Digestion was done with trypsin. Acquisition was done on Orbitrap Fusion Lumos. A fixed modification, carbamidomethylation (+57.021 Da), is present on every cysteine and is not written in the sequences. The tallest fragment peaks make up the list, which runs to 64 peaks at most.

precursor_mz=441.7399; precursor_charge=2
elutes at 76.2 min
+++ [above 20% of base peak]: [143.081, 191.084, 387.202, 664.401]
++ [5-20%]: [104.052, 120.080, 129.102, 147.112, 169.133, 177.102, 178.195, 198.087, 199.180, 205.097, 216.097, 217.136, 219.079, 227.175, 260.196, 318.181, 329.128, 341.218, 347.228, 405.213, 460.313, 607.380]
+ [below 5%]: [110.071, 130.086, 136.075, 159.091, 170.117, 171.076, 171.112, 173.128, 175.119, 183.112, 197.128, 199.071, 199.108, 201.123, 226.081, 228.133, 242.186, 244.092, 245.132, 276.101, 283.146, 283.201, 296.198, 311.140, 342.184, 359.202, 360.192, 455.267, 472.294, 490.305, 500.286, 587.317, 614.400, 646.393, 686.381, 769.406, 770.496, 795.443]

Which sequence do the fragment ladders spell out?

At charge 2+, a precursor m/z of 441.7399 gives a neutral mass of 881.465 Da.

The y ions, taken from the C-terminus, build up from water plus a proton (19.018):
y1 147.112: +128.094 = K
y2 260.196: +113.084 = L/I
y3 347.228: +87.032 = S
y4 460.313: +113.085 = L/I
y5 607.380: +147.067 = F
y6 664.401: +57.021 = G
y7 795.443: +131.042 = M
MH+ minus the last y ion: 87.03 = S

b ions read from the N-terminal end; the starting point is a proton (1.007):
b2 219.079: +218.072 = a gap that could be A + M(+15.99), or M + S
b3 276.101: +57.022 = G

The matching peptide is SMGFLSIK; 881.468 Da is its calculated mass. These steps cannot tell L from I.

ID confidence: confident
Peaks accounted for: y6 (664.401) | a2 (191.084) | y3 (347.228) | GFLS internal (405.213) | y1 (147.112) | b2 (219.079) | y4 (460.313) | y2 (260.196) | Imm-F (120.080) | y1-H2O (129.102) | GFL internal (318.181) | Imm-M (104.052) | y5 (607.380) | y1-NH3 (130.086) | y7 (795.443) | b3 (276.101) | y6-H2O (646.393) | y2-H2O (242.186)